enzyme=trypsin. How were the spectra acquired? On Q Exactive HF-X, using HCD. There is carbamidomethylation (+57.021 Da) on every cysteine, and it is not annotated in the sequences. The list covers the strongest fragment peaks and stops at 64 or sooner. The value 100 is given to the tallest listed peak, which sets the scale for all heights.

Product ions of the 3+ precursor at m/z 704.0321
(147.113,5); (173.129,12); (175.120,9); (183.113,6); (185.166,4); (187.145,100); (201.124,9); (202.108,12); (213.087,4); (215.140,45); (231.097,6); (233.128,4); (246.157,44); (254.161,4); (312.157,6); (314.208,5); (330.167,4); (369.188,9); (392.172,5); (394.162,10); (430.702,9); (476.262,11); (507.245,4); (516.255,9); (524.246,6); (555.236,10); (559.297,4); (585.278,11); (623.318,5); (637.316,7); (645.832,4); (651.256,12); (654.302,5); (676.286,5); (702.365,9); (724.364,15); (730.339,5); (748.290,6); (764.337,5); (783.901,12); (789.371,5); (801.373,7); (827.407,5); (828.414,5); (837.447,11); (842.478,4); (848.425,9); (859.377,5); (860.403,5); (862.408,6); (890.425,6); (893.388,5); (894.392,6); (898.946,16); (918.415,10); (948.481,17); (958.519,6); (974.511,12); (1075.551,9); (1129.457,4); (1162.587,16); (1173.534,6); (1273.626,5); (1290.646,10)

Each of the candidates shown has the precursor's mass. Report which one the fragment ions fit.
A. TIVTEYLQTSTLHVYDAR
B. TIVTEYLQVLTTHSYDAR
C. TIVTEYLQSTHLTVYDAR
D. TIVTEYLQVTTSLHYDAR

Which one? C, TIVTEYLQSTHLTVYDAR.

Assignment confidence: very high, 99%
Identified fragments:
173.129 → internal VT-CO
175.120 → y1
183.113 → internal VT-H2O
187.145 → a2
201.124 → internal VT
213.087 → internal TE-H2O
215.140 → b2
231.097 → internal TE
246.157 → y2
312.157 → internal VTE-H2O
314.208 → b3
330.167 → internal VTE
394.162 → internal TEY
507.245 → internal TEYL
524.246 → y4
623.318 → y5
645.832 → y11²⁺
702.365 → y12²⁺
724.364 → y6
783.901 → y13²⁺
837.447 → y7
848.425 → y14²⁺
890.425 → y15-NH3²⁺
898.946 → y15²⁺
948.481 → y16²⁺
974.511 → y8
1075.551 → y9
1162.587 → y10
1290.646 → y11